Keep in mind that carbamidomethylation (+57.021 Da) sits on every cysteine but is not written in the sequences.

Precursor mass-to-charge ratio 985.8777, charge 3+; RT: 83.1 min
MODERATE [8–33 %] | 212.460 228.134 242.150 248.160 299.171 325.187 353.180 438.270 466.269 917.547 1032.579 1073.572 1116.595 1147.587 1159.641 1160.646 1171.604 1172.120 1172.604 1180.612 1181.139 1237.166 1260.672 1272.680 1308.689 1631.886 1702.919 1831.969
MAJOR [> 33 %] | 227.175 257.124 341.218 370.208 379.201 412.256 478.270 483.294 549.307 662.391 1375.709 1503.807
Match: unknown
Observed mass: 2954.611 Da

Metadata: Taxon: Hyphomicrobium sp. MC8b. The sample: strain: MC8b; material: cells; medium: mineral minimal medium; time: exponential phase; genome: PRJEB40967. Enzyme used for proteolysis: trypsin. Which instrument? Q Exactive HF.